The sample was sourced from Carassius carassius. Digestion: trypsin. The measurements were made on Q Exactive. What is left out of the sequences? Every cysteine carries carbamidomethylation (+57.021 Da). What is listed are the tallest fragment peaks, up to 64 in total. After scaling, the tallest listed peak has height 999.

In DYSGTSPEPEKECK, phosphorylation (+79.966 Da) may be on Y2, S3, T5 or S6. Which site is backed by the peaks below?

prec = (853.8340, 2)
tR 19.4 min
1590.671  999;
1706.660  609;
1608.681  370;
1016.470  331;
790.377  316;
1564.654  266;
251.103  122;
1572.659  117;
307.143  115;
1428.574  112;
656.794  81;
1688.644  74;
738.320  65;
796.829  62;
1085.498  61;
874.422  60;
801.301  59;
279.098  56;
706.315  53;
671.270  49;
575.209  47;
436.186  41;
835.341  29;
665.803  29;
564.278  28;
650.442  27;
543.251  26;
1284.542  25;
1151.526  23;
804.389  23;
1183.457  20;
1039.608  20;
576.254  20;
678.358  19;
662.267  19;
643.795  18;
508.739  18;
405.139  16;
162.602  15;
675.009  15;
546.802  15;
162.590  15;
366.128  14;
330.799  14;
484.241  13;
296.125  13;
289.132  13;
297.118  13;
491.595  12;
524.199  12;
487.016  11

Site = S6; peptide = DYSGTS(ph)PEPEKECK. Judged by b5 at 524.199 and y9 at 1183.457, the fit is to S6 and not to T5. Evidence: b3 at 366.128, y11²⁺ at 671.270 and y9 at 1183.457. Fits S6. Does not fit S3. Agreement with b2 at 279.098, y11²⁺ at 671.270 and y12 at 1428.574 is found for S6 but not for Y2.

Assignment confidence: 0.99
Marked peaks: a2 at 251.103, b2 at 279.098, y2-H2O at 289.132, y2 at 307.143, b3 at 366.128, b4-H2O at 405.139, y3 at 436.186, int EPEK at 484.241, y8²⁺ at 508.739, b5 at 524.199, y9-H3PO4²⁺ at 543.251, y4 at 564.278, y11-H2O²⁺ at 662.267, y12-H3PO4²⁺ at 665.803, y11²⁺ at 671.270, y6 at 790.377, y8 at 1016.470, y9-H3PO4 at 1085.498, y9 at 1183.457, y12 at 1428.574, precursor at 1706.660